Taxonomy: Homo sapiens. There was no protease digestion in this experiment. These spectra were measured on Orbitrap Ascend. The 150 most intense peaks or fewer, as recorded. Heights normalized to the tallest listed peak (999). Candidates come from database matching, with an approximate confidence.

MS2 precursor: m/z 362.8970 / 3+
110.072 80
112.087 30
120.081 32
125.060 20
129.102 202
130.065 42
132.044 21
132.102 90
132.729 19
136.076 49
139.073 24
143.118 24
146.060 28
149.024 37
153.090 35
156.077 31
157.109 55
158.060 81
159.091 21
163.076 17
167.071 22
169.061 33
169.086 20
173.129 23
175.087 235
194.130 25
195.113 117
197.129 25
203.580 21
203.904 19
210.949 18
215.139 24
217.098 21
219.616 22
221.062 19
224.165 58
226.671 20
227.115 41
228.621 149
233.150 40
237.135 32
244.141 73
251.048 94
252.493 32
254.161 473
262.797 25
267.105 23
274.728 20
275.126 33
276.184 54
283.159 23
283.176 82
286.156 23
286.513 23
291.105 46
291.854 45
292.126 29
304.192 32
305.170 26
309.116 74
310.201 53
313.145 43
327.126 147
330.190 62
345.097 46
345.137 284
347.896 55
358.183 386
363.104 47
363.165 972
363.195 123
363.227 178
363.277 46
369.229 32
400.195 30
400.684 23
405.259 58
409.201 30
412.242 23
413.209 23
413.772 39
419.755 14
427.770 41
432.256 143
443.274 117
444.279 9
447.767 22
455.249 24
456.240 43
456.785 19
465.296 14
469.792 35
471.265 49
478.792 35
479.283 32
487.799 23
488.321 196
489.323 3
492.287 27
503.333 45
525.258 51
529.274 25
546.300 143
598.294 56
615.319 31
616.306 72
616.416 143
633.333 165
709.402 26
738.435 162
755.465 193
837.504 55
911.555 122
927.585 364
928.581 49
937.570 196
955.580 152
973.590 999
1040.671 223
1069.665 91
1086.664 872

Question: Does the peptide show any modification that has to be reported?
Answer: No, none.

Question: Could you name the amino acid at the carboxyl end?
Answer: Leucine or isoleucine (L/I)

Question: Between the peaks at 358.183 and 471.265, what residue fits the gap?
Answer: A gap of 113.082 fits leucine or isoleucine (L/I), residue mass 113.084.

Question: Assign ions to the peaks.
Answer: y1 132.102, y2 233.150, y4 488.321, y5 616.416, b2 244.141, b3 358.183, b4 471.265, b6 755.465, b7²⁺ 427.770, b8 955.580, y2-H2O 215.139, y8-H2O²⁺ 456.785, b2-NH3 227.115, b6-NH3 738.435, b6-H2O²⁺ 369.229, b7-NH3 837.504, b8-H2O 937.570, a3 330.190, a4 443.274, a8 927.585, imm. R-NH3 112.087, a4 M+1 444.279, y4 M+1 489.323, a8 M+1 928.581

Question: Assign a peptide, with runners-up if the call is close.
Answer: RSNLKRVTL
Est. probability: 99%
Alternatives: nothing close

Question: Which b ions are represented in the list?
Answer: b2, b3, b4, b6, b7 and b8.

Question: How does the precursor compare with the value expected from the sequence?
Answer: Compared with the calculated m/z (362.8963), the error amounts to +2.1 ppm.

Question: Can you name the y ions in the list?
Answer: y1, y2, y4 and y5.